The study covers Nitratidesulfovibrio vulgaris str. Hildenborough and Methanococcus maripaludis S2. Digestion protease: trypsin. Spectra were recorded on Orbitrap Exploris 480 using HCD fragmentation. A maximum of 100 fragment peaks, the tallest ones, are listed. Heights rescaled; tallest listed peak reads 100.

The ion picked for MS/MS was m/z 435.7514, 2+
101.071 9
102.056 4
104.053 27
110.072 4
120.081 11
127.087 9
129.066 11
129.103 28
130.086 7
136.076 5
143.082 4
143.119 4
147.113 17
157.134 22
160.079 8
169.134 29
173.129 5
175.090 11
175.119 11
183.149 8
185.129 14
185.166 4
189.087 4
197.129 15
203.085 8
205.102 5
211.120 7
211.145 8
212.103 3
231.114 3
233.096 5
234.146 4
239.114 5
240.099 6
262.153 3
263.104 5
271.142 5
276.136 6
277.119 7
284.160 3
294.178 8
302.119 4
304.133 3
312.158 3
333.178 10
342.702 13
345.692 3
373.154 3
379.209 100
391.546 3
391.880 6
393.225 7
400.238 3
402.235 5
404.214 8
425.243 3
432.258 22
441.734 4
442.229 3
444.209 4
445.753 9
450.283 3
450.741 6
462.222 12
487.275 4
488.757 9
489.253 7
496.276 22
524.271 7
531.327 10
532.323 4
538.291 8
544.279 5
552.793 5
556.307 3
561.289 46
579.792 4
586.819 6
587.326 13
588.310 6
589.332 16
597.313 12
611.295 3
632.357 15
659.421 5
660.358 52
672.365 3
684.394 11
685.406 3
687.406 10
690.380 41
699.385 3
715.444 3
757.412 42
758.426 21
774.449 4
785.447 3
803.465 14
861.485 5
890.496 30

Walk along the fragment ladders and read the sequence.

The neutral mass calculated from the precursor m/z 435.7514 and charge 2+ is 869.488 Da.

The y ladder begins at 19.018 (water plus a proton) and is read from the C-terminus:
y1 147.113: +128.095 = K
y? 333.178: +186.065 = possibly W, or A + D, or E + G
y? 462.222: +129.044 = E
y? 561.289: +99.067 = V
y? 660.358: +99.069 = V
y? 757.412: +97.054 = P
From the final y ion to the full peptide (MH+): 113.08 = L/I

These steps get as far as LPVVE<gap 186.065>K, leaving the gaps open. Any L could be I.

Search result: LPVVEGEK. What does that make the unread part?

186.065: GE, 186.064 by calculation
Peptide mass: 869.486 Da (calculated).

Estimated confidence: near certain, 99%
Fragment matches:
imm E: 102.056
y1-H2O: 129.103
y1-NH3: 130.086
y1: 147.113
a2: 183.149
b2: 211.145
y3: 333.178
y7^2: 379.209
internal PVVE: 425.243
y4-H2O: 444.209
y4: 462.222
y5: 561.289
y6: 660.358
y7: 757.412
Likely interfering peptide: MPVDSDKVGISR (3+, m/z 435.23): y1 175.119, y2 262.153, y4 432.258, y5 531.327, y6 659.421, y7 774.449, y8 861.485